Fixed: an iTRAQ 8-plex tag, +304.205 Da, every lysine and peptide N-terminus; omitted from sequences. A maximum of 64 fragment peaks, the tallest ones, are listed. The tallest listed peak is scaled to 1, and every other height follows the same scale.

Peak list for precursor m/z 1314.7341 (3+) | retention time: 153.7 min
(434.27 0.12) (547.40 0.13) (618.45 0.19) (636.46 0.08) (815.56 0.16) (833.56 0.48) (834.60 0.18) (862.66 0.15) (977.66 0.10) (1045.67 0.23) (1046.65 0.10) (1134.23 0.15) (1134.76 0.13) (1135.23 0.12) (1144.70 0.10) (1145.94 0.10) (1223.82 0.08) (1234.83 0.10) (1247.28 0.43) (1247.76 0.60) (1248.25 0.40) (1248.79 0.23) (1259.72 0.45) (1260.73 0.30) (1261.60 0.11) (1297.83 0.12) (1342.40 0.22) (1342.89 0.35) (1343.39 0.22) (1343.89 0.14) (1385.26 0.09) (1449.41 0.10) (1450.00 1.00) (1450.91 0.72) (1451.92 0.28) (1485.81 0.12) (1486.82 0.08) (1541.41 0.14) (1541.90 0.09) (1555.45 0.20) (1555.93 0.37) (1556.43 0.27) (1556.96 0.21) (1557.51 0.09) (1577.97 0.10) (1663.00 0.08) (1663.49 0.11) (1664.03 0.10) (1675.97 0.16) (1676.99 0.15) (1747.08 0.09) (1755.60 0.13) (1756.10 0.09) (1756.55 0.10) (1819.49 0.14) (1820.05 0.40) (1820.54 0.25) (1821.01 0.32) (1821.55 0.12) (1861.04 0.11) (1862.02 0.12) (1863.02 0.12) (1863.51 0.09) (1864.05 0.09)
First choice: ELASQPDVDGFLVGGASLKPEFVDIINAK, high, 99%
Calculated monoisotopic mass: 3941.1918 Da
Mass error: -2.9 ppm
Share of listed intensity explained: 49%
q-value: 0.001
Observed mass: 3941.180 Da
Stretches of unproven order: S4-Q5, P6-D7, G10-V13, G14-A16, S17-K19, P20-E21, F22-V23, N27-K29
Interpreted peaks:
434.27  b1
547.40  b2
618.45  b3
636.46  y3
815.56  b5-H2O
833.56  b5
834.60  b5 iso1
862.66  y5
977.66  y6
1045.67  b7
1046.65  b7 iso1
1134.23  y16²⁺
1144.70  b8
1223.82  y8
1247.28  b19²⁺
1259.72  b9
1260.73  b9 iso1
1342.40  y20²⁺
1449.41  y22²⁺
1450.00  y10
1450.91  y10 iso1
1555.45  y24²⁺
1663.00  y26²⁺
1675.97  b13
1676.99  b13 iso1
1861.04  b16
1862.02  b16 iso1

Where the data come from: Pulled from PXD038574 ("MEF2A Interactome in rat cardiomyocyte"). Sample origin: Rattus norvegicus. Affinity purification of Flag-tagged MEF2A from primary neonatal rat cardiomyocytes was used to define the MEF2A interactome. Experimental condition: strain: Sprague Dawley; material: primary neonatal cardiomyocytes; treatment: anti-Flag immunoprecipitation; medium: DMEM/F12 with 10% fetal bovine serum; mixed conditions: 3 Flag-MEF2A transfected and 3 non-transfected control IPs. Proteins were cut into peptides with trypsin. Fragmentation was carried out by CID, with Orbitrap Fusion as the instrument. Fragment masses are of low resolution, good to about 0.5 m/z.